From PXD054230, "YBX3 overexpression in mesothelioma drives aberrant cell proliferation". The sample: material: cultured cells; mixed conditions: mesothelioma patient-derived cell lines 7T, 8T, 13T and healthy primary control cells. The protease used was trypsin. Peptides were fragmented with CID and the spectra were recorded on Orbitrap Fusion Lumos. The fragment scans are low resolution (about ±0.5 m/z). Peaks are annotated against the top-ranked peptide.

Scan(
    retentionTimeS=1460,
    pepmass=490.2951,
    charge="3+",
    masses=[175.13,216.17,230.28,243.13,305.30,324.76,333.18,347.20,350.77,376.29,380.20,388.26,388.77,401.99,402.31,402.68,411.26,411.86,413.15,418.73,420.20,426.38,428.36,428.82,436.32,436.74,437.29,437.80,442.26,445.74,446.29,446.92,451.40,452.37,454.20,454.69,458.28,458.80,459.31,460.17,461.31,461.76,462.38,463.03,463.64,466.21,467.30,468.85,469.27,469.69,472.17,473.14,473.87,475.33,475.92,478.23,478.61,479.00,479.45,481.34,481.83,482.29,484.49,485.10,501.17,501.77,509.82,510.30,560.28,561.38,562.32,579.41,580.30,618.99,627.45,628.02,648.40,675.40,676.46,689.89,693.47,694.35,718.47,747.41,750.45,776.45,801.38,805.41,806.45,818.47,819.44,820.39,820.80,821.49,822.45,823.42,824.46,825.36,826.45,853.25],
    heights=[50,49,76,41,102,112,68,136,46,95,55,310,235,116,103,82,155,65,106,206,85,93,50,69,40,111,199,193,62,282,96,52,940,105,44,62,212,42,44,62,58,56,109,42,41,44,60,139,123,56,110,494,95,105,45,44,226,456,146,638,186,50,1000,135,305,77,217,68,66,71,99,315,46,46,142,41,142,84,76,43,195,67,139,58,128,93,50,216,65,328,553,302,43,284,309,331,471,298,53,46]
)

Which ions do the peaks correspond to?
451.40 (y1 +K(tmtpro)), 579.41 (y2 +Q), 693.47 (y3 +N), 411.26 (y4++ +Q), 627.45 (y5++ +K(tmtpro)), 216.17 (b2 +TN), 648.40 (b3 +K(tmtpro)), 324.76 (b3++), 776.45 (b4 +Q), 388.77 (b4++), 445.74 (b5++ +N), 509.82 (b6++ +Q), 484.49 (parent-H2O+++), 452.37 (y1 M+1), 580.30 (y2 M+1), 694.35 (y3 M+1)

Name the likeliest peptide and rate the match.
TNK(tmtpro)QNQK(tmtpro) 90%; alternatively (tmtpro)-VLMQNQK(tmtpro) 5%
More than one sequence is compatible with the scan.

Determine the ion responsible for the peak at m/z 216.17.
The ion observed at m/z 216.17 is b2. It represents the first 2 residues (TN), charge 1+.

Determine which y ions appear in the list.
y1, y2, y3, y4 and y5.

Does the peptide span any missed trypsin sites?
It contains 1, located after K3.